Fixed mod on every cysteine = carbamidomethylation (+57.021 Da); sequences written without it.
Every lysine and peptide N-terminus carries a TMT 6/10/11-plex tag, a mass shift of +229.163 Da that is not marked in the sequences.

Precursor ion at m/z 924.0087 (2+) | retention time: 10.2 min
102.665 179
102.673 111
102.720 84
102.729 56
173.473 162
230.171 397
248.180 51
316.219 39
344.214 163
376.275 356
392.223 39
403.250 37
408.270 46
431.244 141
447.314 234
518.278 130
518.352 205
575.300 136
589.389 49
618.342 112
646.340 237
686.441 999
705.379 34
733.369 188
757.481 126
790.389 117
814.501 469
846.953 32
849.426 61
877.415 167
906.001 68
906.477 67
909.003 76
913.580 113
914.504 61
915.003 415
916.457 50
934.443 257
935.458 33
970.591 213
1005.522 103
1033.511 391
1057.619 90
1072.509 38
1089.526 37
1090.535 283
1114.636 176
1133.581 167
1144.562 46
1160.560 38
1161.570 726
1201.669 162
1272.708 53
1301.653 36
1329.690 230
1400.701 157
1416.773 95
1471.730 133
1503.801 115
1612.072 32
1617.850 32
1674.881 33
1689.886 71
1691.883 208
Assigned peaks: [(376.28, "y1 +K"), (447.31, "y2 +A"), (518.35, "y3 +A"), (589.39, "y4 +A"), (686.44, "y5 +P"), (757.48, "y6 +A"), (814.50, "y7 +G"), (970.59, "y9 +GV"), (1057.62, "y10 +S"), (1114.64, "y11 +G"), (1201.67, "y12 +S"), (1272.71, "y13 +A"), (1416.77, "y15 +SG"), (1503.80, "y16 +S"), (344.21, "b1 +N"), (431.24, "b2 +S"), (518.28, "b3 +S"), (575.30, "b4 +G"), (646.34, "b5 +A"), (733.37, "b6 +S"), (790.39, "b7 +G"), (877.42, "b8 +S"), (934.44, "b9 +G"), (1033.51, "b10 +V"), (1090.54, "b11 +G"), (1161.57, "b12 +A"), (1400.70, "b15 +PAA"), (1471.73, "b16 +A"), (316.22, "a1"), (403.25, "a2"), (618.34, "a5"), (705.38, "a6"), (849.43, "a8"), (1005.52, "a10"), (1133.58, "a12"), (915.00, "precursor-H2O 2+"), (230.17, "tag ion")]
Proposed peptide: NSSGASGSGVGAPAAAK
Reliability: 0.99
Modifications: only the fixed ones | Calculated monoisotopic mass: 1845.9950 Da | Matched intensity: 80% | Backbone bonds with an ion: 16 of 16 | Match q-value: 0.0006 | Protein: 1,3-beta-glucan synthase (CHLRE_13g574900v5, A0A2K3CZX6) | Protein positions: 1596-1612 | Taxon: Chlamydomonas reinhardtii | Observed mass: 1846.003 Da | Residues whose order the peaks leave open: none

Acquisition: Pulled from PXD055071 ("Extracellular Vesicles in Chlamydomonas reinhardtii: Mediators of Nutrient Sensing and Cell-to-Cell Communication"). The sample under study is from Chlamydomonas reinhardtii. Sample details: material: extracellular vesicles from culture medium. The sample was digested using trypsin. How were the spectra acquired? On Orbitrap Fusion, using HCD.